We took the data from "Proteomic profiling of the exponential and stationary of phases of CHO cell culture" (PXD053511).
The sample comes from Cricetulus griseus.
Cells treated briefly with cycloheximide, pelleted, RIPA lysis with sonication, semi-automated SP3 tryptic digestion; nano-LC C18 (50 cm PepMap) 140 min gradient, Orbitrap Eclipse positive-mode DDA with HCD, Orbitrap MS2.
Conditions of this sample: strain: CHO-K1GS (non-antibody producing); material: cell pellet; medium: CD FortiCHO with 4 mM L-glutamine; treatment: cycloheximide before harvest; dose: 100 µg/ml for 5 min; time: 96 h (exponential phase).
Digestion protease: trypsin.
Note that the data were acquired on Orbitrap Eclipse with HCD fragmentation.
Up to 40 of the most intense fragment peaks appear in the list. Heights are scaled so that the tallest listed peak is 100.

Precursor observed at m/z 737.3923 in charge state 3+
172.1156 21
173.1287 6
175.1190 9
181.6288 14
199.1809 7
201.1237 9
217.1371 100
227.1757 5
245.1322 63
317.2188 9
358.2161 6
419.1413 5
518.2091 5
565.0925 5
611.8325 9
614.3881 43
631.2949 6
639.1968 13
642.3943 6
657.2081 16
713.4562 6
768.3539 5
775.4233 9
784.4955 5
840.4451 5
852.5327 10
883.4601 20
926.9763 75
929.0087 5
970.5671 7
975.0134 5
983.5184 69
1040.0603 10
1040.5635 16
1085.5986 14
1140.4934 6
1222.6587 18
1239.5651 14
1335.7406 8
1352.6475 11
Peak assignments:
173.1287: internal IS-CO
199.1809: internal LI-CO
201.1237: internal IS
217.1371: a2
227.1757: internal LI
245.1322: b2
317.2188: y3
358.2161: b3
419.1413: internal SSED
611.8325: y11^2+
614.3881: y6
713.4562: y7
775.4233: y14^2+
784.4955: y8
883.4601: y16^2+
926.9763: y17^2+
970.5671: y9
975.0134: y18-NH3^2+
983.5184: y18^2+
1040.0603: y19^2+
1040.5635: y19^2+ isotope
1085.5986: y10
1222.6587: y11
1335.7406: y12
Likeliest peptide: MLISSEDVLHS[Formyl]WAVPSLGLK (90%)
Formula: C100H160N24O30S; Theoretical neutral mass: 2209.1453 Da; Precursor error: +4.4 ppm; Matched intensity: 78%; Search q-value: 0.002; Neutral mass: 2209.155 Da